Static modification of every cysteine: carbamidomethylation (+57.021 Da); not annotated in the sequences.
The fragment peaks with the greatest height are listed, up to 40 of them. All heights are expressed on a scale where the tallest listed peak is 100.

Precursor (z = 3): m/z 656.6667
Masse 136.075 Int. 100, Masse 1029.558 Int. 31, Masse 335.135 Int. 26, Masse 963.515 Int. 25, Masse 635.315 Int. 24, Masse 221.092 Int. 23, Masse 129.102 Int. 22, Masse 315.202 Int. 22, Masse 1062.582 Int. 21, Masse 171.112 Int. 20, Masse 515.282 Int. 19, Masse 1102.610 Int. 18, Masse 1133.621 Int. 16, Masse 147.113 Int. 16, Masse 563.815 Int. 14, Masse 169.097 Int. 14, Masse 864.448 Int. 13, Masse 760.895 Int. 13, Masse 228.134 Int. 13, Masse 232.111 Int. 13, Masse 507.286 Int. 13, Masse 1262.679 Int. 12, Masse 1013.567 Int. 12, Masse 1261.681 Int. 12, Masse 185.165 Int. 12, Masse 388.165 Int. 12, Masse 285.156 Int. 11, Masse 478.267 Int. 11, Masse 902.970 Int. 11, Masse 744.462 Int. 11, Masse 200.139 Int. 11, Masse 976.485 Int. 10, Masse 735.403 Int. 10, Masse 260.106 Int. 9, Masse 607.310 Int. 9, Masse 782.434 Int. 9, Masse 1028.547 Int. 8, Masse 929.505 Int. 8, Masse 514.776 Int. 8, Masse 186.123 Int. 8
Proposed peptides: {"YGNLCVQAVVEKEYPAK": "99%"}
PTMs: only the fixed ones
Mass error: -2.0 ppm
Share of listed intensity explained: 69%
Cleavages seen: 14 of 16
Neutral mass: 1966.978 Da
Peak annotations: 129.102 (y1-H2O), 136.075 (immonium Y), 147.113 (y1), 169.097 (internal PA), 171.112 (internal AV), 200.139 (y2-H2O), 221.092 (b2), 228.134 (internal NL), 232.111 (internal CV-CO), 260.106 (internal CV), 285.156 (internal GNL), 315.202 (y3), 335.135 (b3), 388.165 (internal NLC), 478.267 (y4), 607.310 (y5), 735.403 (y6), 760.895 (y13++), 864.448 (y7), 902.970 (y16++), 963.515 (y8), 1062.582 (y9), 1133.621 (y10), 1261.681 (y11), 1262.679 (y11 iso1)

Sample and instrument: Taxonomy: Prevotella intermedia ATCC 25611 = DSM 20706. Experimental condition: strain: ATCC 25611; medium: brain-heart infusion and tryptic soy broth with hemin, vitamin K and cysteine; time: 24 h growth. Cleaved with trypsin. Measurements were performed with Orbitrap Fusion Lumos as the instrument.